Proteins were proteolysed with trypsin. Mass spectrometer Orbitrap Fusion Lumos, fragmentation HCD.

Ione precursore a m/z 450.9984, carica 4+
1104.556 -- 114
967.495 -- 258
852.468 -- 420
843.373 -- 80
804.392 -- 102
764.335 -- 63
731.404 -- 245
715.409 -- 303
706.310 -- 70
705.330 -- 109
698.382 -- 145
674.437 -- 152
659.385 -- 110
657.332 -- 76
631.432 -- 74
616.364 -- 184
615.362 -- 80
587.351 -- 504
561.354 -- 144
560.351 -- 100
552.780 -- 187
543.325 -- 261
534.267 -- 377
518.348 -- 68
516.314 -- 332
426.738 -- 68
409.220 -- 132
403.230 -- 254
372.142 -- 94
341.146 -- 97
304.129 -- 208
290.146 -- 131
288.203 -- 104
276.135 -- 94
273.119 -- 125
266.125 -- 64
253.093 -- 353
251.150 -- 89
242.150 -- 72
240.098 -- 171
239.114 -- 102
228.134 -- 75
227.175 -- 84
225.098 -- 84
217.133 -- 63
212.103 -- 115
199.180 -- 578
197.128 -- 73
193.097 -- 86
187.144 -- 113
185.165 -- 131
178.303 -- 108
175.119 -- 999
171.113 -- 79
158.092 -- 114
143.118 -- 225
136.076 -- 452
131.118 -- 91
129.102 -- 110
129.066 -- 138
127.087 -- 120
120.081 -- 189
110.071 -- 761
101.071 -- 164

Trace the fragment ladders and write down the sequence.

For precursor m/z 450.9984 and charge 4+: neutral mass 1799.964 Da.

Take water plus a proton (19.018) as the start and read the y series from the C-terminus:
y1 175.119: +156.101 = R
y2 290.146: +115.027 = D
y3 403.230: +113.084 = L/I
y4 516.314: +113.084 = L/I
y5 587.351: +71.037 = A
y6 715.409: +128.058 = Q
y7 852.468: +137.059 = H
y8 967.495: +115.027 = D
y9 1104.556: +137.061 = H
Final y -> MH+: 696.42 = residues not identified by this step

The steps fix [696.42]HDHQALLDR, where a mass stands for residues that they leave open. I and L are not distinguished.

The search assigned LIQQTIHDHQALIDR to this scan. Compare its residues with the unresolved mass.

696.42: LIQQTI, 696.417 by calculation
Total: 1799.964 Da calculated, 1799.964 Da from the precursor.

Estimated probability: 0.99
Marked peaks: y1 (175.119); y2 (290.146); y3 (403.230); y4 (516.314); y5 (587.351); y6 (715.409); y7 (852.468); y7^2 (426.738); y8 (967.495); y9 (1104.556); y9^2 (552.780); b2 (227.175); y1-NH3 (158.092); y2-NH3 (273.119); y6-NH3 (698.382); a2 (199.180); internal-HD-CO (225.098); internal-IQ (242.150); internal-IH (251.150); internal-HD (253.093); internal-HQ (266.125); imm Q (101.071); imm H (110.071)